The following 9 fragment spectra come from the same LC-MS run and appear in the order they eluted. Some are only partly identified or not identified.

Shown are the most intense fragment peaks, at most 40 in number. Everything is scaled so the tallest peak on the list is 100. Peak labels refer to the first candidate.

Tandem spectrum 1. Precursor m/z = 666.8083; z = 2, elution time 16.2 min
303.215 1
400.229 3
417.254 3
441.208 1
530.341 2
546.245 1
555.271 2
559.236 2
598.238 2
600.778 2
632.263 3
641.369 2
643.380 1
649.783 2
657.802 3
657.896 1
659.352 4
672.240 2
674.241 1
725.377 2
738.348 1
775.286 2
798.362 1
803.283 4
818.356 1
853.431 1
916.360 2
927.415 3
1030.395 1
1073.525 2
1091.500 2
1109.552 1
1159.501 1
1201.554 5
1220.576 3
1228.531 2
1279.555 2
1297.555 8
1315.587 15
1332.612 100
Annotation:
1332.612	precursor
1201.554	y9-NH3
803.283	b6
417.254	y3
400.229	y3-NH3
657.802	precursor-H2O++
927.415	y7
916.360	b7
530.341	y4
641.369	y5-H2O
775.286	a6
600.778	y9-H2O++
303.215	y2
798.362	y6
1030.395	b8
674.241	b5
First choice: NKYEDEINKR with an aluminium ion in place of three protons (+23.958 Da) (unlocalised), 90%
Measured neutral mass: 1331.602 Da

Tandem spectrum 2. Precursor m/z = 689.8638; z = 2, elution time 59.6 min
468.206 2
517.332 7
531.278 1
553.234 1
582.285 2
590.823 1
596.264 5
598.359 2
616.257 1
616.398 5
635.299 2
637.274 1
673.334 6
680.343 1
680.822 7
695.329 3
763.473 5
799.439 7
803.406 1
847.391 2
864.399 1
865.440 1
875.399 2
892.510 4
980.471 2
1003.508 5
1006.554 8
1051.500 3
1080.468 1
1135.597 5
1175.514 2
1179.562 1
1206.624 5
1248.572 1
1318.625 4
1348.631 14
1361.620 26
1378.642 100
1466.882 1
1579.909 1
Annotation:
1006.554	y8
517.332	y4
1135.597	y9
763.473	y6
616.398	y5
1206.624	y10
892.510	y7
616.257	b6
First choice: TAAENEFVTLK(fo)K, 60% or TAAENEFVTLKK(fo), 25% or anything else, 15%
The fragments leave the site open.
Measured neutral mass: 1377.713 Da

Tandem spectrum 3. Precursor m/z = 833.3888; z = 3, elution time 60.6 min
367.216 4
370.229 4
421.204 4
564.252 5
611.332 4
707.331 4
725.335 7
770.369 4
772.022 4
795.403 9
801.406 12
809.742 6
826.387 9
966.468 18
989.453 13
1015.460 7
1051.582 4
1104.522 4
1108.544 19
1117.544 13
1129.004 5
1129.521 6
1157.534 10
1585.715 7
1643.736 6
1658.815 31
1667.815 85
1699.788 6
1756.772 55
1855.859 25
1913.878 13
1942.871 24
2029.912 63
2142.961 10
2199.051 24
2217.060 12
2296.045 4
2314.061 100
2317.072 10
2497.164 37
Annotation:
2314.061	y24
2029.912	y20
1756.772	y17
1658.815	y17-H3PO4
1855.859	y18
1942.871	y19
1108.544	y24-H3PO4++
966.468	y20-H3PO4++
1117.544	y10
989.453	y9
801.406	y16-H3PO4++
2142.961	y21
1157.534	y24++
826.387	y8
1015.460	y20++
725.335	y7
1585.715	y14
1129.004	y23++
2296.045	y24-H2O
707.331	y7-H2O
772.022	y24+++
First choice: AIGGGLSSVGGGSS(ph)TIKYTTTSSSSR, 40% or AIGGGLSSVGGGS(ph)STIKYTTTSSSSR, 30% or AIGGGLSSVGGGSST(ph)IKYTTTSSSSR, 20%
The fragments leave the site open.
Measured neutral mass: 2497.145 Da

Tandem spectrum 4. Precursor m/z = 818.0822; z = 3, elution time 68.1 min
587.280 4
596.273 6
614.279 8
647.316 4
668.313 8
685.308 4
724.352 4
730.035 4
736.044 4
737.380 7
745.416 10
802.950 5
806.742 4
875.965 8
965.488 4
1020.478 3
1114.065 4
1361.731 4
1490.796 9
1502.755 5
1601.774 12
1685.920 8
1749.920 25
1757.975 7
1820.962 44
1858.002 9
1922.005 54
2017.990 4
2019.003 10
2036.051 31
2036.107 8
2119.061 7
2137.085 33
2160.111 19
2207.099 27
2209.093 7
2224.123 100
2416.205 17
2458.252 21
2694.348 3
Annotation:
2224.123	y19
1922.005	y16
1820.962	y15
2137.085	y18
2036.051	y17
2207.099	y19-NH3
1749.920	y14
1601.774	b15-CH4SO
745.416	y12++
2019.003	y17-NH3
1858.002	y16-CH4SO
1685.920	y14-CH4SO
614.279	b6-H2O
2119.061	y18-H2O
685.308	b7-H2O
1361.731	y11
First choice: EVSTNTAM(ox)IQT(fo)SKTEITELRR, 10% or EVSTNTAM(ox)IQTSKTEIT(fo)ELRR, 10% or EVSTNTAM(ox)IQTSKT(fo)EITELRR, 10% or EVSTNTAM(ox)IQTS(fo)KTEITELRR, 5% or anything else, 65%
The fragments leave the site open.
Measured neutral mass: 2451.225 Da

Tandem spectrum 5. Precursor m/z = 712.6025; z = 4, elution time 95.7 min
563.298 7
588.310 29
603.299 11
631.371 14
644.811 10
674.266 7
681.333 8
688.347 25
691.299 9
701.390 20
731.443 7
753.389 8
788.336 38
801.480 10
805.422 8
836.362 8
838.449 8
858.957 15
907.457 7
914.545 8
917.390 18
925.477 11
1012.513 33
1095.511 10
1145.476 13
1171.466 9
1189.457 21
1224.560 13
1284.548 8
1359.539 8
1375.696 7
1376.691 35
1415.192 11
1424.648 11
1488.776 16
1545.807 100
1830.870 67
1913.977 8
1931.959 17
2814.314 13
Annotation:
1545.807	y14
788.336	b6
1012.513	y9
588.310	y5
688.347	y12++
701.390	y6
1931.959	y18
1488.776	y13
925.477	y8
1171.466	b10-H2O
1913.977	y18-H2O
1284.548	b11-H2O
838.449	y7
563.298	y10++
907.457	y8-H2O
1375.696	y12
First choice: NW(kyn)RDPDQTDGLGLSYLSSHIANVER, 35% or anything else, 65%
Measured neutral mass: 2846.381 Da

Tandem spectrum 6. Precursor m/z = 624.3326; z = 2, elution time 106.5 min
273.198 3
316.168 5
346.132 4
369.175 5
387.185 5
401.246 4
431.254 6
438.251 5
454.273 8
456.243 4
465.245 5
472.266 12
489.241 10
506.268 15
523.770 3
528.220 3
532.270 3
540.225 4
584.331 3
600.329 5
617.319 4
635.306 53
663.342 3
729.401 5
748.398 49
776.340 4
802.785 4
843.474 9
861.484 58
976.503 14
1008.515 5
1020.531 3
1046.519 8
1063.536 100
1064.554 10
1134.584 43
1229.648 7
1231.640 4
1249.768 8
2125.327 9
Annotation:
1063.536	y8
861.484	y6
635.306	y4
748.398	y5
1134.584	y9
506.268	y3
976.503	y7
489.241	y3-NH3
843.474	y6-H2O
1046.519	y8-NH3
369.175	b4-H2O
387.185	b4
532.270	y8++
First choice: LASDLLEW(diox)IR, 85% or anything else, 15%
Calculated mass: 1246.6558 Da
Precursor mass error: -4.1 ppm
Intensity explained: 73%
Measured neutral mass: 1246.651 Da
Order taken from the database: W8-R10

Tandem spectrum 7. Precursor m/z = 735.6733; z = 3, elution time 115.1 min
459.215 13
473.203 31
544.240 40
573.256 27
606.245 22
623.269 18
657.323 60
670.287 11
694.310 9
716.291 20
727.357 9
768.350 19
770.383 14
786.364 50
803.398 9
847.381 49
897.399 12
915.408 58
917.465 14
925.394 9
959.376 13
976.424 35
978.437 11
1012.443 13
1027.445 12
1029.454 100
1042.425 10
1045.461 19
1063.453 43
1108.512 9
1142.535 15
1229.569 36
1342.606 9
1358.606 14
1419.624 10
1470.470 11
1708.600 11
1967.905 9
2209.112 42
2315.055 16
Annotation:
1029.454	y8
657.323	y5
915.408	y7
786.364	y6
847.381	b7
1063.453	b9
544.240	y4
1229.569	y10
976.424	b8
473.203	y3
606.245	b5
716.291	b6-H2O
768.350	y6-H2O
1142.535	y9
1358.606	y11
897.399	y7-H2O
1419.624	b12
First choice: TDLEM(ox)QIESLNEELAYM(diox)K, 90%
Calculated mass: 2203.9865 Da
Precursor mass error: +5.3 ppm
Intensity explained: 66%
Measured neutral mass: 2203.998 Da
Order taken from the database: T1-M5, Q6-I7, Y16-K18

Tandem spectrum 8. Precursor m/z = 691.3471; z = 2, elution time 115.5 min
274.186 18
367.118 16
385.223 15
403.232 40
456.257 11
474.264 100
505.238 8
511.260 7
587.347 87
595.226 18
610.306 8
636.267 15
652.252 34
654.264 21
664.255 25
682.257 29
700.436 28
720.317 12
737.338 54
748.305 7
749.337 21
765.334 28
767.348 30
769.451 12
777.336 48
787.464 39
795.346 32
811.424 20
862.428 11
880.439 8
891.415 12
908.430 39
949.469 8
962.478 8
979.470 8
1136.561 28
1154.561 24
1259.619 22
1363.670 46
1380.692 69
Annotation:
474.264	y4
587.347	y5
777.336	b7-H2O
403.232	y3
787.464	y7
908.430	b8
795.346	b7
767.348	a7
682.257	b6
700.436	y6
1136.561	y10-H2O
664.255	b6-H2O
1154.561	y10
654.264	a6
274.186	y2
595.226	b5
367.118	b3
385.223	y3-H2O
769.451	y7-H2O
891.415	b8-NH3
456.257	y4-H2O
979.470	b9
First choice: NLDLDSIIAEVR plus an aluminium ion in place of three protons (+23.958 Da), site not determined, 90%
Measured neutral mass: 1380.680 Da

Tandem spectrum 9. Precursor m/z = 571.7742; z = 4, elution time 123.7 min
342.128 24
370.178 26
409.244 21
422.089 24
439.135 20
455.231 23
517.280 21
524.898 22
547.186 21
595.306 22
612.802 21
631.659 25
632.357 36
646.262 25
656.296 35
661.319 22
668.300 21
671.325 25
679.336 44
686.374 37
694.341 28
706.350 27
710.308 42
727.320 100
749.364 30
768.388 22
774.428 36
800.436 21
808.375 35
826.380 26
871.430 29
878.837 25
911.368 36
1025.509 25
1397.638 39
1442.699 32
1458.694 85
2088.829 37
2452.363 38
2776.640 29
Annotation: none
First choice: unassigned
Measured neutral mass: 2283.068 Da

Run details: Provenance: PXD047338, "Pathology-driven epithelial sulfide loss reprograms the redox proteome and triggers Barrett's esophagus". Taxon: Homo sapiens. Recorded for this sample: material: esophageal biopsy. Digest: trypsin. The peptides were measured on timsTOF Pro 2.